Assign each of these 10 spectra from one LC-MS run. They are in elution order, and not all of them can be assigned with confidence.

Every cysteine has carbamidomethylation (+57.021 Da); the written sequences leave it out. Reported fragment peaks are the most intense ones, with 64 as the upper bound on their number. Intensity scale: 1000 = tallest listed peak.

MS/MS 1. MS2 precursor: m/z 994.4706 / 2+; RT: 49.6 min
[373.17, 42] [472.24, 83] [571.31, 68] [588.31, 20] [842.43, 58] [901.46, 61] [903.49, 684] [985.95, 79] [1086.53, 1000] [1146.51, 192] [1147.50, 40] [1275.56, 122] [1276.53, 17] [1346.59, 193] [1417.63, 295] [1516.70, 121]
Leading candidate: DKEVVAAEGNGTNDEAVNR (very likely, 90%)
Order not fixed by the main ion series: D1-E3, G9-D14, E15-R19
Ions assigned:
[373.17, 42] [b3] [472.24, 83] [b4] [571.31, 68] [b5] [588.31, 20] [y5] [842.43, 58] [b8] [901.46, 61] [?] [903.49, 684] [?] [985.95, 79] [p-NH3(2+)] [1086.53, 1000] [?] [1146.51, 192] [y11] [1147.50, 40] [?] [1275.56, 122] [y12] [1276.53, 17] [?] [1346.59, 193] [y13] [1417.63, 295] [y14] [1516.70, 121] [y15]

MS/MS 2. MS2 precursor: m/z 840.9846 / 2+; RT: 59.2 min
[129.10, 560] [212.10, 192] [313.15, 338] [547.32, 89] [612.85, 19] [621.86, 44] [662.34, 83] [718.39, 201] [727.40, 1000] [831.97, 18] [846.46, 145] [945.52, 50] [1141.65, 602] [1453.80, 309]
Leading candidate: VKPNTPVVAIDTNGKK (very likely, 90%)
Order not fixed by the main ion series: V1-K2, P3-N4, P6-V7, A9-I10, T12-K16
Ions assigned:
[129.10, 560] [y1-H2O] [212.10, 192] [int(PN)] [313.15, 338] [int(PNT)] [547.32, 89] [y5] [612.85, 19] [y12-H2O(2+)] [621.86, 44] [y12(2+)] [662.34, 83] [y6] [718.39, 201] [y14-H2O(2+)] [727.40, 1000] [y14(2+)] [831.97, 18] [p-H2O(2+)] [846.46, 145] [y8] [945.52, 50] [y9] [1141.65, 602] [y11] [1453.80, 309] [y14]

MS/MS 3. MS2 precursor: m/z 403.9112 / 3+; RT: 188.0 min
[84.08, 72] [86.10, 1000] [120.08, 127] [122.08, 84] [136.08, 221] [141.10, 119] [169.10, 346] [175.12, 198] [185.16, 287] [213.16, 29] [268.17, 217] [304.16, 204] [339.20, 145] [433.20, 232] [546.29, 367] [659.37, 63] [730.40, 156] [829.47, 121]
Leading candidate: VLPAVAILEER (near certain, 99%)
Order not fixed by the main ion series: V1-L2, P3-A4
Ions assigned:
[84.08, 72] [?] [86.10, 1000] [L/I immonium] [120.08, 127] [?] [122.08, 84] [?] [136.08, 221] [?] [141.10, 119] [int(PA-CO)] [169.10, 346] [int(PA)] [175.12, 198] [y1] [185.16, 287] [a2] [213.16, 29] [b2] [268.17, 217] [int(PAV)] [304.16, 204] [y2] [339.20, 145] [int(PAVA)] [433.20, 232] [y3] [546.29, 367] [y4] [659.37, 63] [y5] [730.40, 156] [y6] [829.47, 121] [y7]

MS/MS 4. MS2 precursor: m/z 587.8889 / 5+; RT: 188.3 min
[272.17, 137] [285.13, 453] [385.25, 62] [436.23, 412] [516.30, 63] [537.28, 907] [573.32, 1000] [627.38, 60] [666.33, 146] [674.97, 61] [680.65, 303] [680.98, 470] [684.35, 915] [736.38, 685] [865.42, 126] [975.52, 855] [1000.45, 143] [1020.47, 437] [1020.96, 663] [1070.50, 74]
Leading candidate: FHTTDYFKPSRPFNADDVLFTFNR (toss-up, 60%)
Ions assigned:
[272.17, 137] [?] [285.13, 453] [b2] [385.25, 62] [?] [436.23, 412] [y3] [516.30, 63] [?] [537.28, 907] [y4] [573.32, 1000] [?] [627.38, 60] [?] [666.33, 146] [?] [674.97, 61] [?] [680.65, 303] [b17(3+)] [680.98, 470] [b17(3+) isotope] [684.35, 915] [y5] [736.38, 685] [?] [865.42, 126] [?] [975.52, 855] [?] [1000.45, 143] [?] [1020.47, 437] [b17(2+)] [1020.96, 663] [b17(2+) isotope] [1070.50, 74] [?]
Further peaks fit a co-eluting peptide: GQGQGWLTAEYGMLPR [z=3] - y2 272.17, y3 385.25, y4 516.30, y5 573.32, y6 736.38, y7 865.42

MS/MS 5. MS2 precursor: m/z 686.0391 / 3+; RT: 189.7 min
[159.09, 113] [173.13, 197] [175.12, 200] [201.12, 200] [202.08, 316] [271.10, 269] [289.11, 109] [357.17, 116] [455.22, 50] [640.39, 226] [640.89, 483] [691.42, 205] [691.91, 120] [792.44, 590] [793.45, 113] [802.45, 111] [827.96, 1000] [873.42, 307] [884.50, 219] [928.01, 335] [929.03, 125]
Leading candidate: SNSLASDTPRLPSIDTLLR (very likely, 90%)
Order not fixed by the main ion series: S1-N2, S6-D7, P9-L18
Ions assigned:
[159.09, 113] [?] [173.13, 197] [int(SL-CO)] [175.12, 200] [y1] [201.12, 200] [int(SL)] [202.08, 316] [b2] [271.10, 269] [b3-H2O] [289.11, 109] [b3] [357.17, 116] [?] [455.22, 50] [?] [640.39, 226] [?] [640.89, 483] [y11(2+)] [691.42, 205] [y12(2+)] [691.91, 120] [?] [792.44, 590] [y14(2+)] [793.45, 113] [?] [802.45, 111] [?] [827.96, 1000] [y15(2+)] [873.42, 307] [?] [884.50, 219] [y16(2+)] [928.01, 335] [?] [929.03, 125] [?]

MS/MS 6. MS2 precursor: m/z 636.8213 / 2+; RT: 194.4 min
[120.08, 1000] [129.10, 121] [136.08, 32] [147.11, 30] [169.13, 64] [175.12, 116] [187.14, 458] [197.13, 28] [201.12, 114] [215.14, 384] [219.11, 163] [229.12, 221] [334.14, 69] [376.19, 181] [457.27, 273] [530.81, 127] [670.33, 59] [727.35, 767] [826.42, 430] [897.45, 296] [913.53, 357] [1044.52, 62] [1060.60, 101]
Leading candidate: LDFAVGNSFFR (near certain, 99%)
Order not fixed by the main ion series: L1-D2, N7-F10
Ions assigned:
[120.08, 1000] [F immonium] [129.10, 121] [?] [136.08, 32] [?] [147.11, 30] [?] [169.13, 64] [?] [175.12, 116] [y1] [187.14, 458] [?] [197.13, 28] [?] [201.12, 114] [a2] [215.14, 384] [?] [219.11, 163] [int(FA)] [229.12, 221] [b2] [334.14, 69] [int(DFA)] [376.19, 181] [b3] [457.27, 273] [?] [530.81, 127] [?] [670.33, 59] [y5] [727.35, 767] [y6] [826.42, 430] [y7] [897.45, 296] [y8] [913.53, 357] [?] [1044.52, 62] [y9] [1060.60, 101] [?]

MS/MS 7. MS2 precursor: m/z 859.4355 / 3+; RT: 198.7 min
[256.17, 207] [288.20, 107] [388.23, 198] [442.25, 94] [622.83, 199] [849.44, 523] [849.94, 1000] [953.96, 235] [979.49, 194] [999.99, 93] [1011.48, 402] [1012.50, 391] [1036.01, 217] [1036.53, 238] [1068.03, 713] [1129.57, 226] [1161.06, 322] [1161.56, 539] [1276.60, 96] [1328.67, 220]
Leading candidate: AALWLDGREPGLYDM(ox)QDVLELR (toss-up, 60%)
Ions assigned:
[256.17, 207] [b3] [288.20, 107] [y2] [388.23, 198] [?] [442.25, 94] [b4] [622.83, 199] [?] [849.44, 523] [?] [849.94, 1000] [?] [953.96, 235] [?] [979.49, 194] [y17-CH4SO(2+)] [999.99, 93] [?] [1011.48, 402] [y17(2+)] [1012.50, 391] [?] [1036.01, 217] [?] [1036.53, 238] [?] [1068.03, 713] [y18(2+)] [1129.57, 226] [?] [1161.06, 322] [y19(2+)] [1161.56, 539] [y19(2+) isotope] [1276.60, 96] [?] [1328.67, 220] [?]

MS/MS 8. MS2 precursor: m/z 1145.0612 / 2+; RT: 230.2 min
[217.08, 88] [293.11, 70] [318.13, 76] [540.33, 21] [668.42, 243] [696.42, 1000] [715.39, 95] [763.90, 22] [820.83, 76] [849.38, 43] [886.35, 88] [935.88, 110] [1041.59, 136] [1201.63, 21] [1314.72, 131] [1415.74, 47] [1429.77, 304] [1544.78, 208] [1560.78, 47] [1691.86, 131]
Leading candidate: RLQAAGVPTFCLTEFSLSEY (very likely, 90%)
Order not fixed by the main ion series: R1-A5, G6-V7, P8-F10, S16-Y20
Ions assigned:
[217.08, 88] [int(SE)] [293.11, 70] [y2-H2O] [318.13, 76] [?] [540.33, 21] [b5] [668.42, 243] [a7] [696.42, 1000] [b7] [715.39, 95] [?] [763.90, 22] [b14-H2O(2+)] [820.83, 76] [?] [849.38, 43] [?] [886.35, 88] [?] [935.88, 110] [?] [1041.59, 136] [b10] [1201.63, 21] [b11] [1314.72, 131] [b12] [1415.74, 47] [b13] [1429.77, 304] [?] [1544.78, 208] [b14] [1560.78, 47] [?] [1691.86, 131] [b15]

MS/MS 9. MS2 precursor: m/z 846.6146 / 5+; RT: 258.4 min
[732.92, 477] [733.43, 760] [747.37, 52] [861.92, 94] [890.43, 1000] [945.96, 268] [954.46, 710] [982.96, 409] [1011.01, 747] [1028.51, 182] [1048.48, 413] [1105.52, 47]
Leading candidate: IENPHLWDAAMKEEATQMILQGTQLEIEYARDTMPR (toss-up, 60%)
Ions assigned:
[732.92, 477] [?] [733.43, 760] [?] [747.37, 52] [y12(2+)] [861.92, 94] [y14(2+)] [890.43, 1000] [b7] [945.96, 268] [y16-NH3(2+)] [954.46, 710] [y16(2+)] [982.96, 409] [b17(2+)] [1011.01, 747] [y17(2+)] [1028.51, 182] [?] [1048.48, 413] [b18(2+)] [1105.52, 47] [?]

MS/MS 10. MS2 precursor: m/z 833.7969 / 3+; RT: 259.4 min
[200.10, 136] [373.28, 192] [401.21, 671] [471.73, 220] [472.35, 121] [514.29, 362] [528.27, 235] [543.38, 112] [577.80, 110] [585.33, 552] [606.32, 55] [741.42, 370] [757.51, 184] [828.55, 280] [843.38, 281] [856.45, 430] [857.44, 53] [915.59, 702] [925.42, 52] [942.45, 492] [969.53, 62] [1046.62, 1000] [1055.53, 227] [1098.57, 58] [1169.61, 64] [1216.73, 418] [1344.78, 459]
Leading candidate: GVVDYVLGSLLTLAELDGVALPER (very likely, 90%)
Order not fixed by the main ion series: G1-L13, G18-V19, P22-R24
Ions assigned:
[200.10, 136] [?] [373.28, 192] [?] [401.21, 671] [y3] [471.73, 220] [?] [472.35, 121] [?] [514.29, 362] [y4] [528.27, 235] [?] [543.38, 112] [?] [577.80, 110] [?] [585.33, 552] [y5] [606.32, 55] [?] [741.42, 370] [y7] [757.51, 184] [?] [828.55, 280] [?] [843.38, 281] [?] [856.45, 430] [y8] [857.44, 53] [?] [915.59, 702] [?] [925.42, 52] [?] [942.45, 492] [?] [969.53, 62] [y9] [1046.62, 1000] [?] [1055.53, 227] [?] [1098.57, 58] [y10] [1169.61, 64] [y11] [1216.73, 418] [?] [1344.78, 459] [?]
Further peaks fit a co-eluting peptide: AQNESVDVVLVGAGIMSATLAVLLK [z=3] - b2 200.10, y3 373.28, y4 472.35, y5 543.38, y7 757.51, y8 828.55, b8 843.38, y9 915.59, b9 942.45, y10 1046.62, b10 1055.53, y12 1216.73, y14 1344.78

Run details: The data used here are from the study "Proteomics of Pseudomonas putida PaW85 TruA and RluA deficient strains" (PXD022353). In terms of species, the sample is from Pseudomonas putida KT2440. Cleaved with trypsin. Instrument for these spectra: LTQ Orbitrap XL.